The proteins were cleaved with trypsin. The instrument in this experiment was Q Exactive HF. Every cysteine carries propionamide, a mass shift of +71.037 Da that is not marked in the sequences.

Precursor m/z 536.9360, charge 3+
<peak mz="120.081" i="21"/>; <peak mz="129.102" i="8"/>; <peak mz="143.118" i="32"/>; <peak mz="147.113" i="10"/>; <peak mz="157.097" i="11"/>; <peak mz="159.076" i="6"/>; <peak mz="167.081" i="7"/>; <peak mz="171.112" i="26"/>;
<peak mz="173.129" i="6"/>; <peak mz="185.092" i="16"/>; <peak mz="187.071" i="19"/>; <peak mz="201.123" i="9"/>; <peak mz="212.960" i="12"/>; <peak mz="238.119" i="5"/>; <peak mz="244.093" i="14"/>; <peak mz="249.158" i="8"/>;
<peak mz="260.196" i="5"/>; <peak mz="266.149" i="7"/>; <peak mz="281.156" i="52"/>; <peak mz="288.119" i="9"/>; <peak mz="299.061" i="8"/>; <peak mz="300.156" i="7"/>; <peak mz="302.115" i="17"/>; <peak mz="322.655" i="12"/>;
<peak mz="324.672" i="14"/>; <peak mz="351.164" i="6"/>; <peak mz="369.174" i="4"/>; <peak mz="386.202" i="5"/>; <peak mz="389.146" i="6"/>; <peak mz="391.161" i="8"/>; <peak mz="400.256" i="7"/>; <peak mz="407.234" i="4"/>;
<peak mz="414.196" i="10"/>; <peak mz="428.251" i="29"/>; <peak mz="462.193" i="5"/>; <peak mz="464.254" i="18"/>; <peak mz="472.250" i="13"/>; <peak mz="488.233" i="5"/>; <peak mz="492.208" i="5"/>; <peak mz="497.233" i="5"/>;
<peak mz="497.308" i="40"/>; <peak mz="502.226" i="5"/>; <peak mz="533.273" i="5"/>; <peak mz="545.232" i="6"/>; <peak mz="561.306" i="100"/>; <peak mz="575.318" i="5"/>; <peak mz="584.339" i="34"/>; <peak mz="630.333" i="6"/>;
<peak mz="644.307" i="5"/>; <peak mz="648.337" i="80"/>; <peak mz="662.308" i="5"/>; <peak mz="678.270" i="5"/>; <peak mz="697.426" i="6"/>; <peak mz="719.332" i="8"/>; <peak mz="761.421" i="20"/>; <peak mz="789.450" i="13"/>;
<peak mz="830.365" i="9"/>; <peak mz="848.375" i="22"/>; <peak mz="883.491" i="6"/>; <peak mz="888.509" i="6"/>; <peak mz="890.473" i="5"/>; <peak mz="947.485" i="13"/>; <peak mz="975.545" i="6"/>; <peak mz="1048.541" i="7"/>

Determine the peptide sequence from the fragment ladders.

With m/z 536.9360 and charge 3+, the precursor has a neutral mass of 1607.786 Da.

For the y series, read from the C-terminus and start from water plus a proton (19.018):
y1 147.113: +128.095 = K
y2 260.196: +113.083 = L/I
y3 407.234: +147.038 = M(+15.99)
y4 464.254: +57.020 = G
y5 561.306: +97.052 = P
y6 648.337: +87.031 = S
y7 761.421: +113.084 = L/I
y8 890.473: +129.052 = E
y9 947.485: +57.012 = G
y10 1048.541: +101.056 = T
Last y ion to whole peptide (MH+): 560.25 = residues left unassigned

Start at 1.007 (a proton) and follow the b series from the N-terminus:
b2 171.112: +170.105 = a gap that may be A + V, or G + L/I (this step gives no order)
b? 414.196: +243.084 = a gap that may be D + Q, or E + N, or G + W (this step gives no order)
b? 662.308: +248.112 = a gap that may be F + T (this step gives no order)
b? 719.332: +57.024 = G
b? 848.375: +129.043 = E

Given the precursor mass, the b ion at 414.196 and the y ion at 1048.541 break bonds that are 147.06 apart: F

Combined: <gap 170.105><gap 243.084>FTGELSPGM(ox)LK. These steps give only the mass of each gap. Each L may be isoleucine.

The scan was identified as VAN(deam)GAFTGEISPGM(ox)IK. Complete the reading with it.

The gap of 170.105 is VA, calculated 170.106.
The gap of 243.084 is N(deam)GA, calculated 243.086.
Peptide mass: 1607.787 Da (calculated).

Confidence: strong, 95%
Fragment annotation:
120.081  immonium F
129.102  y1-H2O
143.118  a2
147.113  y1
157.097  int. SP-CO
159.076  int. TG
167.081  int. SP-H2O
171.112  b2
173.129  int. IS-CO
185.092  int. SP
187.071  int. AN(deam)
201.123  int. IS
244.093  int. AN(deam)G
249.158  y5-CH4SO 2+
260.196  y2
281.156  y5 2+
288.119  int. TGE
300.156  int. GEI
302.115  int. PGM(ox)
324.672  y6 2+
386.202  a5
389.146  int. SPGM(ox)
391.161  int. N(deam)GAF
400.256  y4-CH4SO
407.234  y3
414.196  b5
464.254  y4
497.308  y5-CH4SO
561.306  y5
584.339  y6-CH4SO
630.333  y6-H2O
644.307  b7-H2O
648.337  y6
662.308  b7
697.426  y7-CH4SO
719.332  b8
761.421  y7
830.365  b9-H2O
848.375  b9
883.491  y9-CH4SO
890.473  y8
947.485  y9
1048.541  y10